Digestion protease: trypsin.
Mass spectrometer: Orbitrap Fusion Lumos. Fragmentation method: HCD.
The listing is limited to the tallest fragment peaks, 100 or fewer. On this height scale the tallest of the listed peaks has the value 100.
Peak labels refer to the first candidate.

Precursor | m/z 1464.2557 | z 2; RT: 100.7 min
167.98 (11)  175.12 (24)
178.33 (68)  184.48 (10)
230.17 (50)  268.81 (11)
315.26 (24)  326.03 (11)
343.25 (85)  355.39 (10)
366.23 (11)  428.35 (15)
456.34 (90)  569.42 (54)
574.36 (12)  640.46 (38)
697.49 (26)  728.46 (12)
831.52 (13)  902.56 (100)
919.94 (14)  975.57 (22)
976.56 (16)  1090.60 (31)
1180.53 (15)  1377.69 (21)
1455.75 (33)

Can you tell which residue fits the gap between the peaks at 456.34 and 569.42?
With a residue mass of 113.08, leucine or isoleucine (L/I) matches the gap of 113.08.

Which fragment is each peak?
y1 (175.12); intact tag (230.17); a1 (315.26); b1 (343.25); a2 (428.35); b2 (456.34); b3 (569.42); b4 (640.46); b5 (697.49); y5 (831.52); y6 (902.56); b7 (975.57); b8 (1090.60); precursor-NH3++ (1455.75)

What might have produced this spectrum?
[TMT6plex]-LLLAGYDDFNC[Carbamidomethyl]NVWDALK[TMT6plex]ADR [99%]